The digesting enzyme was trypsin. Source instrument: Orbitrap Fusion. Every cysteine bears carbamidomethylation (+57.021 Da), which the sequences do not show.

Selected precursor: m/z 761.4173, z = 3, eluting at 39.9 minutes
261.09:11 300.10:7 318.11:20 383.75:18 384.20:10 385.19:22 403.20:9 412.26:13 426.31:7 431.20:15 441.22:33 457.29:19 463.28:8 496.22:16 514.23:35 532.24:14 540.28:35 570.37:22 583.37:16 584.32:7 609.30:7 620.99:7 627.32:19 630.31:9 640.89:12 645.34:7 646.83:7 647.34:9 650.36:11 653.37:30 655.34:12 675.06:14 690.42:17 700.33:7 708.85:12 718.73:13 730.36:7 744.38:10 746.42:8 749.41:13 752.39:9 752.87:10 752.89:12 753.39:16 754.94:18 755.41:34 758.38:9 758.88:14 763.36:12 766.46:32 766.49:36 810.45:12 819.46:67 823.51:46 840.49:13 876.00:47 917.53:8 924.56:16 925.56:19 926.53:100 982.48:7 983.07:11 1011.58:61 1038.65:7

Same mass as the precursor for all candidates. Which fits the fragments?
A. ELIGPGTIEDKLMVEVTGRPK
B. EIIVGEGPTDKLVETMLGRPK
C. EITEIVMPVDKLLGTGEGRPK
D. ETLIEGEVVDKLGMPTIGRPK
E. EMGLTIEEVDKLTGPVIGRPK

Answer: E (EMGLTIEEVDKLTGPVIGRPK).

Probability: 0.99
Annotation:
y4: 457.29
y5: 570.37
y7: 766.49
y7^2: 383.75
y8: 823.51
y8^2: 412.26
y9: 924.56
y11^2: 583.37
y12^2: 640.89
y13^2: 690.42
y14^2: 754.94
y15^2: 819.46
y16^2: 876.00
y17^2: 926.53
y18^2: 983.07
y19^2: 1011.58
b2: 261.09
b3: 318.11
b4: 431.20
b5: 532.24
b13^2: 730.36
b14^2: 758.88
y14-NH3^2: 746.42
y15-H2O^2: 810.45
y17-H2O^2: 917.53
b3-H2O: 300.10
b5-H2O: 514.23
b6-H2O: 627.32
a4: 403.20
parent-H2O^3: 755.41